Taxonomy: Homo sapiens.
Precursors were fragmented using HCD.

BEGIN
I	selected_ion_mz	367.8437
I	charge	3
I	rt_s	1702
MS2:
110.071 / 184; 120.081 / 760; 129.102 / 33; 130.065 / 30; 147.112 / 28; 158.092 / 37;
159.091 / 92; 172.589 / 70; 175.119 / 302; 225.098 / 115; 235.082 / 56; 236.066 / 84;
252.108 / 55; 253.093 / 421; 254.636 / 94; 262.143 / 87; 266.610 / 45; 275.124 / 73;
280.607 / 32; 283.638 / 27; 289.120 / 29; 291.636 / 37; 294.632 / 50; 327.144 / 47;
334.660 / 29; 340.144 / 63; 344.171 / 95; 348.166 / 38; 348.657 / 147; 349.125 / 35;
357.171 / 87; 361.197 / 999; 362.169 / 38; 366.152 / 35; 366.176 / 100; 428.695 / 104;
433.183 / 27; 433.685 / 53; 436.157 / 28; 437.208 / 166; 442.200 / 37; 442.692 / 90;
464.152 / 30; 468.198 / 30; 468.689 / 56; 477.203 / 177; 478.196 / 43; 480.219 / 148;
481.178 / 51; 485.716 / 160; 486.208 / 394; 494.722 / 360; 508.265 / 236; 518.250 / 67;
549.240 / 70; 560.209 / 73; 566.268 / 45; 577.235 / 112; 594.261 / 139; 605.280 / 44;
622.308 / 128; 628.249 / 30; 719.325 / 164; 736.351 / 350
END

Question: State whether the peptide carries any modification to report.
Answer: None.

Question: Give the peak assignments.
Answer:
175.119: y1
361.197: y2
508.265: y3
254.636: y3^2
622.308: y4
736.351: y5
437.208: y6^2
494.722: y7^2
366.176: b3
480.219: b4
594.261: b5
158.092: y1-NH3
344.171: y2-NH3
172.589: y2-NH3^2
605.280: y4-NH3
719.325: y5-NH3
428.695: y6-NH3^2
485.716: y7-H2O^2
486.208: y7-NH3^2
348.166: b3-H2O
577.235: b5-NH3
289.120: b5-NH3^2
566.268: a5
362.169: precursor-NH3^3
225.098: int(DH-CO)
252.108: int(HN)
253.093: int(DH)
366.152: int(HNN)
481.178: int(DHNN)
110.071: immonium H
120.081: immonium F
159.091: immonium W

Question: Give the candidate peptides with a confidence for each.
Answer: LDHNNFWR, 99%

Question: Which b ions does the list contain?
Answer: b3, b4 and b5.

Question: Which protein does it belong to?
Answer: Amine oxidase [flavin-containing] B (MAOB, P27338), residues 113 to 120.

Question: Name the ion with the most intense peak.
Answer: The peak at m/z 361.197 comes from y2, that is, the last 2 residues (WR), charge 1+.